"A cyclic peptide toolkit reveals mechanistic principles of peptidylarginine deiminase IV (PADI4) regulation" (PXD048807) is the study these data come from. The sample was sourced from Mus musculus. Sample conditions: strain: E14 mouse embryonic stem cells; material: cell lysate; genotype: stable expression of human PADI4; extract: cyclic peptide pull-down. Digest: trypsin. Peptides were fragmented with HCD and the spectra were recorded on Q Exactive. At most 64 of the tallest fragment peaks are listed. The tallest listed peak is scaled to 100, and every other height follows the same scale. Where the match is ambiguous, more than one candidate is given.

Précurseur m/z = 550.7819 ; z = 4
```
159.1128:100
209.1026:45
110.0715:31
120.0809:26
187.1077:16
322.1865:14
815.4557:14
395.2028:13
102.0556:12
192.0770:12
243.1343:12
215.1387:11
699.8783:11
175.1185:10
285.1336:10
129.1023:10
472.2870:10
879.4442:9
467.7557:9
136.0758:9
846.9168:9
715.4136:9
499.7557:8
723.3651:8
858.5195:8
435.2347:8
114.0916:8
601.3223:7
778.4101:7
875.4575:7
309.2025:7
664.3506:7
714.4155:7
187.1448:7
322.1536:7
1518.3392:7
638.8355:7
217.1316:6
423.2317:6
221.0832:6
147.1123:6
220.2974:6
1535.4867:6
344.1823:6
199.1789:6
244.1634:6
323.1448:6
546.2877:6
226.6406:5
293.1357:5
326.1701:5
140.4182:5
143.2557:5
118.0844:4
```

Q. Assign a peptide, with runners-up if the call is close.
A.
1. SVAHITEADLFHTIETLM[Oxidation]R | very strong, 99%

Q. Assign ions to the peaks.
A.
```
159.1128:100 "a2"
209.1026:45 "internal AH"
110.0715:31 "imm(H)"
120.0809:26 "imm(F)"
187.1077:16 "b2"
322.1865:14 "internal AHI"
815.4557:14 "y7-CH4SO"
395.2028:13 "b4"
102.0556:12 "imm(E)"
192.0770:12 "none"
243.1343:12 "internal IE"
215.1387:11 "internal IT"
699.8783:11 "none"
175.1185:10 "y1"
285.1336:10 "internal FH"
129.1023:10 "none"
472.2870:10 "y4-CH4SO"
879.4442:9 "y7"
467.7557:9 "none"
136.0758:9 "none"
846.9168:9 "y14(2+)"
715.4136:9 "none"
499.7557:8 "y8-H2O(2+)"
723.3651:8 "y12-NH3(2+)"
858.5195:8 "none"
435.2347:8 "y3"
114.0916:8 "none"
601.3223:7 "none"
778.4101:7 "y6"
875.4575:7 "none"
309.2025:7 "none"
664.3506:7 "none"
714.4155:7 "y6-CH4SO"
187.1448:7 "internal IT-CO"
322.1536:7 "y2"
1518.3392:7 "none"
638.8355:7 "y10(2+)"
217.1316:6 "none"
423.2317:6 "internal AHIT"
221.0832:6 "none"
147.1123:6 "none"
220.2974:6 "none"
1535.4867:6 "none"
344.1823:6 "internal ITE"
199.1789:6 "none"
244.1634:6 "none"
323.1448:6 "none"
546.2877:6 "none"
226.6406:5 "none"
293.1357:5 "none"
326.1701:5 "internal ITE-H2O"
140.4182:5 "none"
143.2557:5 "none"
118.0844:4 "none"
```

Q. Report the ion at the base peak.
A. At m/z 159.1128: a2, corresponding to the first 2 residues (SV), charge 1+, minus CO.